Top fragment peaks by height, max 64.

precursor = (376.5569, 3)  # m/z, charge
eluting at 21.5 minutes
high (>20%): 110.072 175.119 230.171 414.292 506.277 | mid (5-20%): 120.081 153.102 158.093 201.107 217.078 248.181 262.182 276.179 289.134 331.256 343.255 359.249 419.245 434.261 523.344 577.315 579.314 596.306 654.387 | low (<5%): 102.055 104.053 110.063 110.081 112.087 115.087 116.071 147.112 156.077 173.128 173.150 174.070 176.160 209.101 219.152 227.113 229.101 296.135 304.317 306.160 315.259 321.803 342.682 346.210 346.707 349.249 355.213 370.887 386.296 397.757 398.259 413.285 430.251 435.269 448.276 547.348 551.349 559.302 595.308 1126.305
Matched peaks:
104.053 → immonium M
110.072 → immonium H
112.087 → immonium R-NH3
158.093 → y1-NH3
175.119 → y1
230.171 → tag ion
276.179 → b3++
289.134 → y2-NH3
296.135 → int HAS
306.160 → y2
315.259 → a1
343.255 → b1
346.210 → b5-H2O++
355.213 → b5++
386.296 → a2
414.292 → b2
419.245 → y3
506.277 → y4
551.349 → b3
559.302 → y5-H2O
577.315 → y5
Proposed peptides:
- [+229.1629]-LAHASIMR: 0.99
Modifications: a TMT 6/10/11-plex tag on the N-terminus | Bonds covered: 7 of 7 | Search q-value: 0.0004 | Order not shown by the fragments: none

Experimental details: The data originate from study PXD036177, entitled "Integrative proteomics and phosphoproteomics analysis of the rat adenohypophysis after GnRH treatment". Sample species: Rattus norvegicus. The sample: material: adenohypophysis; multiplexed conditions: negative control and GnRH (gonadorelin) treated. Proteins were digested with trypsin. Acquisition details: instrument Q Exactive HF, fragmentation HCD.